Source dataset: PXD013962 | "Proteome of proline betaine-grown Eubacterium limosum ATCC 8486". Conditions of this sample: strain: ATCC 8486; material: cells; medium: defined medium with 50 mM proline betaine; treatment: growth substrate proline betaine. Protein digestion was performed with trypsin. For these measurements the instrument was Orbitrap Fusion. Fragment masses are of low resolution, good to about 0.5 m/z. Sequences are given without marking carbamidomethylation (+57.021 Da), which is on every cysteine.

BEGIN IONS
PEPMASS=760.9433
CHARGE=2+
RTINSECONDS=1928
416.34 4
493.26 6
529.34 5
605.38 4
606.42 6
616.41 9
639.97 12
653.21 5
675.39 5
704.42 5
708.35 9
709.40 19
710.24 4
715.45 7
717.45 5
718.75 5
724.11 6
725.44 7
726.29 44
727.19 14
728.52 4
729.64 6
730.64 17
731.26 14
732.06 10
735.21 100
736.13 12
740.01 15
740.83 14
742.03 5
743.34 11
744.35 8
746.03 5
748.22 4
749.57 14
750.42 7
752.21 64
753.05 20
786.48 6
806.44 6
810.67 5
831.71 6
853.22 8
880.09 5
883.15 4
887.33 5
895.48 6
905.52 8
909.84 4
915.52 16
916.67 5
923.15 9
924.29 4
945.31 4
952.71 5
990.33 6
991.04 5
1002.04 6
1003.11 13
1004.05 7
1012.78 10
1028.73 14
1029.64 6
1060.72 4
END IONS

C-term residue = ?
Arginine, symbol R.

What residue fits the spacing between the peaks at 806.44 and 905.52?
The spacing comes out at 99.08. That corresponds to valine (V), residue mass 99.07.

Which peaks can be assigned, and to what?
416.34 is y3, 493.26 is b4, 529.34 is y4, 606.42 is b5, 616.41 is y5, 639.97 is y11^2, 715.45 is y6, 717.45 is b6-H2O, 752.21 is prec-H2O^2, 786.48 is y7, 806.44 is b7, 905.52 is b8, 915.52 is y8, 916.67 is y8 isotope, 1028.73 is y9, 1029.64 is y9 isotope

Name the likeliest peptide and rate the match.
{"ELHIIEAVSILQR": "99%"}

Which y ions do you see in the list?
y3, y4, y5, y6, y7, y8, y9 and y11.

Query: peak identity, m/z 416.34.
At m/z 416.34: y3, corresponding to the last 3 residues (LQR), charge 1+.

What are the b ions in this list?
b4, b5, b7 and b8.